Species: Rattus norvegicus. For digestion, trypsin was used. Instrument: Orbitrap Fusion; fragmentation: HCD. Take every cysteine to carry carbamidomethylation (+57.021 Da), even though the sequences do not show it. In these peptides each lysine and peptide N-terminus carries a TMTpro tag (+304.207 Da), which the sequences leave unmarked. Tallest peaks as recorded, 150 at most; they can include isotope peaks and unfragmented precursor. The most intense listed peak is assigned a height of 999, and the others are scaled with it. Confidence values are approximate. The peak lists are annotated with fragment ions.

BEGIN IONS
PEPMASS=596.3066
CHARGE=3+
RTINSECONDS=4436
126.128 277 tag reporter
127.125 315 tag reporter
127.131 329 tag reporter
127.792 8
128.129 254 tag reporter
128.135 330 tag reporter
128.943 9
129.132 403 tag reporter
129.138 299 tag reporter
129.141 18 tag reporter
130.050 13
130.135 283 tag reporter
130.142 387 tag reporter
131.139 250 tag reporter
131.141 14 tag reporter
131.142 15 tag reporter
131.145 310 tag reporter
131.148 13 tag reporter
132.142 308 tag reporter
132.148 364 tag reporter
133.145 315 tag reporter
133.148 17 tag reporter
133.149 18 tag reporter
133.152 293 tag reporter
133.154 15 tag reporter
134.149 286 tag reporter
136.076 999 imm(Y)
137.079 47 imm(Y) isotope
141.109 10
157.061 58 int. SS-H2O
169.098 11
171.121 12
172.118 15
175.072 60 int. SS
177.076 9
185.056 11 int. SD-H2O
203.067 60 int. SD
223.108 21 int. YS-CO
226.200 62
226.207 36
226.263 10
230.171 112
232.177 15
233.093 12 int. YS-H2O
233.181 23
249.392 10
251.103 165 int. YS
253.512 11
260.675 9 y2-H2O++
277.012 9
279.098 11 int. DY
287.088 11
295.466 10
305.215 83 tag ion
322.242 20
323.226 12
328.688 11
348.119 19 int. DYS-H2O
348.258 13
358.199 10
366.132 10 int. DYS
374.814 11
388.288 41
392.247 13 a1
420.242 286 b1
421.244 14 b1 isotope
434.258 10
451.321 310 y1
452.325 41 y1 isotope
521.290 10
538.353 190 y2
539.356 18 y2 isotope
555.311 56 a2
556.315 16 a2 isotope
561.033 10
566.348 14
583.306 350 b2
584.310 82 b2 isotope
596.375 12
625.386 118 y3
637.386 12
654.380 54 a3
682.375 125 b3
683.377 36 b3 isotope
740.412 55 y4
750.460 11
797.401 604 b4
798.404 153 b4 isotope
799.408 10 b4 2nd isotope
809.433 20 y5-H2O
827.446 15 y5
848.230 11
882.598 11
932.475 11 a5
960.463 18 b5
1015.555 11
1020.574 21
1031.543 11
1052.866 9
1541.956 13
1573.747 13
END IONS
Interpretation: DYVDYSDSSK
Confidence in the match: 99%
Also possible: none
Mods: only the fixed ones; Formula: C66[13C]14H121N13[15N]4O28; Error: +3.4 ppm; From protein: H/ACA ribonucleoprotein complex subunit DKC1 (Dkc1, P40615); Residues: 416-425; Precursor neutral mass: 1785.898 Da; Order not shown by the fragments: none